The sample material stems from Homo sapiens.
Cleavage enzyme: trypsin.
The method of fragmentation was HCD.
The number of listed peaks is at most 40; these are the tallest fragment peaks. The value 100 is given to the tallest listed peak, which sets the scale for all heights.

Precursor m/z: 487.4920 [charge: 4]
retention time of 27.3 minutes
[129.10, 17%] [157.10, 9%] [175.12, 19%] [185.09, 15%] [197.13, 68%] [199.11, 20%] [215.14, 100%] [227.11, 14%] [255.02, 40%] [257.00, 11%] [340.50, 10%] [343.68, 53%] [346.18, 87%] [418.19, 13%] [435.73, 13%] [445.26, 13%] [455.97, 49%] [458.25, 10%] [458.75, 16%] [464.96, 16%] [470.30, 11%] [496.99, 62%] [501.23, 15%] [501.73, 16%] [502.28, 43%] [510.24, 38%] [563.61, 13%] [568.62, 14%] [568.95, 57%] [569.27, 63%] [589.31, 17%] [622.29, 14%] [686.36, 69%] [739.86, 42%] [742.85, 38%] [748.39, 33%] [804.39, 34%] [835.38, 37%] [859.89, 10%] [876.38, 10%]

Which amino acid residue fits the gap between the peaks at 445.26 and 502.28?
The step is 57.02; glycine (G) has residue mass 57.02 and matches it.

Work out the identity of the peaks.
215.14  a(2)
346.18  y(3)
686.36  y(7)
568.95  y(16)(3+)
343.68  y(7)(2+)
502.28  y(5)
739.86  y(14)(2+)
742.85  b(14)-H2O(2+)
804.39  y(15)(2+)
199.11  PE-CO internal
175.12  y(1)
129.10  GV-CO internal
589.31  y(6)
185.09  PS internal
622.29  b(11)-H2O(2+)
227.11  PE internal
445.26  y(4)
435.73  y(9)(2+)
157.10  GV internal

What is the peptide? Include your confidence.
#1 ELPEAQ[Deamidated]DRHPSPSGVGNR, probability 99%

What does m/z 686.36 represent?
m/z 686.36: y(7), the last 7 residues (PSGVGNR), charge 1+.